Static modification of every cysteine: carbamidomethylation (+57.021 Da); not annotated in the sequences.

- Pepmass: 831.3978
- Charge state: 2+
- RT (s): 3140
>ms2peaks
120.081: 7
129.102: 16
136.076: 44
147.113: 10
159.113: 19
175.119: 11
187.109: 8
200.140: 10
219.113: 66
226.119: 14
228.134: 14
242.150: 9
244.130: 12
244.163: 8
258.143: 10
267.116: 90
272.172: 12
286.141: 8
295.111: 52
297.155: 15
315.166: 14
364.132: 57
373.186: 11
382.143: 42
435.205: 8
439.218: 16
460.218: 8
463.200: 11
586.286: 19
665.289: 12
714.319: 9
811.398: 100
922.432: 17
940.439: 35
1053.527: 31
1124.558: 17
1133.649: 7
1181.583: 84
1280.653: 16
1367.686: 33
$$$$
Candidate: YMSVGAIEPQFYEK - secure, 99%
Modifications: none | Formula: C77H112N16O23S | Monoisotopic mass: 1660.7807 Da | Precursor error: +0.2 ppm | Intensity explained: 84% | Backbone bonds with an ion: 10 of 13 | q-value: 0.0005 | From protein: Alpha-methylacyl-CoA racemase (PSYICH_LOCUS3032, A0A9P0GA09) | Stretches of unproven order: Y1-M2, P9-Q10, Y12-E13
Peaks accounted for: 811.398 y6; 267.116 a2; 1181.583 y10; 364.132 b3-H2O; 295.111 b2; 136.076 Imm-Y; 382.143 b3; 940.439 y7; 1367.686 y12; 1053.527 y8; 586.286 y4; 159.113 int SV-CO; 922.432 y7-H2O; 1124.558 y9; 129.102 y1-H2O; 1280.653 y11; 439.218 y3; 226.119 int PQ; 315.166 int SVGA; 228.134 int VGA; 665.289 int PQFYE; 244.130 int SVG; 373.186 int PQF; 463.200 b4-H2O; 258.143 y2-H2O; 147.113 y1; 242.150 int GAI; 187.109 int SV; 120.081 Imm-F

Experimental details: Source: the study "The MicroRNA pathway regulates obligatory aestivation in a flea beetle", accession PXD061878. Organism: Psylliodes chrysocephalus. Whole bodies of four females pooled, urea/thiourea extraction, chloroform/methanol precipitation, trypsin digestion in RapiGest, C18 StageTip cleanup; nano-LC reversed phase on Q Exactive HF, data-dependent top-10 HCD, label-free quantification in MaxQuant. Conditions of this sample: material: whole body, adult females (pool of 4). Digestion: trypsin. Fragmented by HCD.